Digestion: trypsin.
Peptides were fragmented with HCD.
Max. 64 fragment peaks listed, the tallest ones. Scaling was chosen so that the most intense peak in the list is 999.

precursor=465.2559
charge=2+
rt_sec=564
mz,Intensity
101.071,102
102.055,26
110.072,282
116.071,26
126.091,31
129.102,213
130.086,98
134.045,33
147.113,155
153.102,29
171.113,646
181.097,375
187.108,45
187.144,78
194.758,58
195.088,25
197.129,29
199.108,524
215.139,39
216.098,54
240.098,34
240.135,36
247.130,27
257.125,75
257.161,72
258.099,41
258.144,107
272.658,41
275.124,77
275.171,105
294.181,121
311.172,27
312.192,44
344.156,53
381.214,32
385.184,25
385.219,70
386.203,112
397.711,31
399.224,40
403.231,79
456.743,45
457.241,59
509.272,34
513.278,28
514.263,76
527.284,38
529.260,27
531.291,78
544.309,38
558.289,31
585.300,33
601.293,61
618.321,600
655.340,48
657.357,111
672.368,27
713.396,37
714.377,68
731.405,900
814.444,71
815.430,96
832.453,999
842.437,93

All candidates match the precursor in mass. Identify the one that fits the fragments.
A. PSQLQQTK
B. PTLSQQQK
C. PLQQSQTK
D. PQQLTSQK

Answer: B
The matched b and y ions number 2 for A, 12 for B, 2 for C and 4 for D.

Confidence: high
Fragment matches: [(832.453, "y7"), (731.405, "y6"), (171.113, "a2"), (618.321, "y5"), (199.108, "b2"), (181.097, "b2-H2O"), (129.102, "y1-H2O"), (147.113, "y1"), (294.181, "b3-H2O"), (386.203, "y3-NH3"), (258.144, "y2-NH3"), (275.171, "y2"), (101.071, "imm. Q"), (130.086, "y1-NH3"), (815.430, "y7-NH3"), (403.231, "y3"), (187.144, "internal TL-CO"), (531.291, "y4"), (514.263, "y4-NH3"), (257.125, "internal QQ"), (257.161, "y2-H2O"), (814.444, "y7-H2O"), (385.219, "y3-H2O"), (714.377, "y6-NH3"), (601.293, "y5-NH3"), (457.241, "internal LSQQ"), (216.098, "internal SQ"), (344.156, "internal SQQ"), (655.340, "b6"), (456.743, "precursor-NH3^2+"), (312.192, "b3"), (399.224, "b4"), (215.139, "internal TL"), (527.284, "b5"), (713.396, "y6-H2O"), (509.272, "b5-H2O"), (381.214, "b4-H2O"), (197.129, "internal TL-H2O"), (513.278, "y4-H2O"), (385.184, "internal QQQ")]